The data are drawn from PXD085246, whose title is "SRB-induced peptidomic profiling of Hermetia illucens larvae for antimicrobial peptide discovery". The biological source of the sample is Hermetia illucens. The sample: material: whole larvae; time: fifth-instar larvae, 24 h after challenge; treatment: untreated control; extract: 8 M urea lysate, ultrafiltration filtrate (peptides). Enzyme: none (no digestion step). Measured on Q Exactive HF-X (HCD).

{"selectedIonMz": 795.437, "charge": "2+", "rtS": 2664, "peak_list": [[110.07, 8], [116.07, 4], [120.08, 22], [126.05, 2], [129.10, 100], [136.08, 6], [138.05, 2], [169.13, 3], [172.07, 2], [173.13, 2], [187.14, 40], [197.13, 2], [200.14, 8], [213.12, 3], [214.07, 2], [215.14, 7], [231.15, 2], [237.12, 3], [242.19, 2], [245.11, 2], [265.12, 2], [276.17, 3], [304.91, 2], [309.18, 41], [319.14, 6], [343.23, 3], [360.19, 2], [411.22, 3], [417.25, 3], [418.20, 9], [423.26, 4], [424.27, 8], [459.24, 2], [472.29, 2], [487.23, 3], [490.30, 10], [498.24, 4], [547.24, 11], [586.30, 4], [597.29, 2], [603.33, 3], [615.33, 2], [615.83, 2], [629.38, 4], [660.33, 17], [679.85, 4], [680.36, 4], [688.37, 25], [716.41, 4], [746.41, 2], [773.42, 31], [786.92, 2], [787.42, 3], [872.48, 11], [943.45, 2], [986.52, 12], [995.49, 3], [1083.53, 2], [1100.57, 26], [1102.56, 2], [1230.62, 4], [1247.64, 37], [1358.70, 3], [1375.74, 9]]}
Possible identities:
#1 TIKFNNVIIERDQ	0.99
Monoisotopic mass: 1588.8573 Da
Matched intensity: 53%
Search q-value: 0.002
Protein's organism: Hermetia illucens
Order not fixed by the main ion series: T1-I2, R11-Q13
Explained peaks: {"418.20": "y3+", "547.24": "y4+", "660.33": "y5+", "773.42": "y6+", "872.48": "y7+", "986.52": "y8+", "1100.57": "y9+", "1247.64": "y10+", "1375.74": "y11+", "688.37": "y11++", "215.14": "b2+", "343.23": "b3+", "490.30": "b4+", "1230.62": "y10-NH3+", "1358.70": "y11-NH3+", "679.85": "y11-NH3++", "197.13": "b2-H2O+", "472.29": "b4-H2O+", "187.14": "a2+", "786.92": "p-NH3++", "242.19": "int(IK)", "276.17": "int(KF)", "120.08": "F immonium", "680.36": "y11-NH3++ M+1", "787.42": "p-NH3++ M+1"}